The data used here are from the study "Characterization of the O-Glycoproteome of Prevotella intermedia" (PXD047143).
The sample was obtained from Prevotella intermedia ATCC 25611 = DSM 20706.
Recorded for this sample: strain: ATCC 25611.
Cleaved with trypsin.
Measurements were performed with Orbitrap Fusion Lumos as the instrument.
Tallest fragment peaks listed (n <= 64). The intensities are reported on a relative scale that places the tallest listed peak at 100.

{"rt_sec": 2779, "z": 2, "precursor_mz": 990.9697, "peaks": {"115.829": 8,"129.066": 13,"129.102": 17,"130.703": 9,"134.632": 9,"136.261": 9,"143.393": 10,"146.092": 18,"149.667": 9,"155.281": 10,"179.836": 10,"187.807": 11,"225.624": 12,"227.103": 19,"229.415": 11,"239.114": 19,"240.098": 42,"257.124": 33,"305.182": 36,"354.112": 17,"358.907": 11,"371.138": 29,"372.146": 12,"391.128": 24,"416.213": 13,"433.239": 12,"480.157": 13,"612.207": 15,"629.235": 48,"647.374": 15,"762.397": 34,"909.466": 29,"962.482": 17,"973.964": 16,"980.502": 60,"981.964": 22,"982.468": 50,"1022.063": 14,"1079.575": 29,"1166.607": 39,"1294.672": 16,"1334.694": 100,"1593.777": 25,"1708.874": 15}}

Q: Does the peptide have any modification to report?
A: No, there is none to report.

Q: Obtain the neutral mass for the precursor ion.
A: 1979.925 Da, which is the difference m/z − 1.00728 multiplied by 2.

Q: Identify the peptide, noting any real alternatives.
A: QQMGSDPASVAFDTLQSAK
Confidence: 0.99

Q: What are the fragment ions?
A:
y13	1334.694
y9	980.502
precursor-NH3++	982.468
b6-H2O	629.235
b2-NH3	240.098
y11	1166.607
y3	305.182
y7	762.397
b2	257.124
y8	909.466
b3-NH3	371.138
y10	1079.575
y16	1593.777
internal-MGSD	391.128
precursor-H2O++	981.964
b2-H2O	239.114
y1-H2O	129.102
y9-H2O	962.482
y6	647.374
y4-NH3	416.213
y4	433.239

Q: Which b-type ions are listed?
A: b2.